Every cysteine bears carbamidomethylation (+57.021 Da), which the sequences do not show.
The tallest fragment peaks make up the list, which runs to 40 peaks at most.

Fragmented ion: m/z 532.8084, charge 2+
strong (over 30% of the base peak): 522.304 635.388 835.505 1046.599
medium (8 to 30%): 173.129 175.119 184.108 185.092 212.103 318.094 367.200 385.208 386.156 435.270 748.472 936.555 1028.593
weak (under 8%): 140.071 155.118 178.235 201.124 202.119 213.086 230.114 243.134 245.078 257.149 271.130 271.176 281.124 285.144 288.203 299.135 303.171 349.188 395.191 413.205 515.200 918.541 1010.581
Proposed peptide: QTSIISFIR, probability 99%
Calculated monoisotopic mass: 1063.6026 Da
Explained intensity: 62%
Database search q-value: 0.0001
Protein: Uncharacterized protein LOC113498792 (LOC113498792, A0A7E5W275)
Measured neutral mass: 1063.602 Da
Residues the ladder does not order: none
What each peak is:
175.119	y1 +R
288.203	y2 +I
435.270	y3 +F
522.304	y4 +S
635.388	y5 +I
748.472	y6 +I
835.505	y7 +S
936.555	y8 +T
230.114	b2 +QT
271.176	y2-NH3
918.541	y8-H2O
212.103	b2-H2O
213.086	b2-NH3
299.135	b3-H2O
413.205	b4-NH3
202.119	a2
173.129	internal SI-CO
201.124	internal SI

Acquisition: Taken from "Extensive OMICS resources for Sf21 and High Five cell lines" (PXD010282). Organisms in this study: Spodoptera frugiperda and Trichoplusia ni. Sample conditions: strain: High Five; material: cells; extract: tryptic peptides, high pH reversed-phase prefractionated; method: MaxQuant Andromeda peak list, HCD FTMS. The protein sample was treated with trypsin for digestion. Where isotope peaks gave a fragment's charge, it was converted to its singly charged m/z.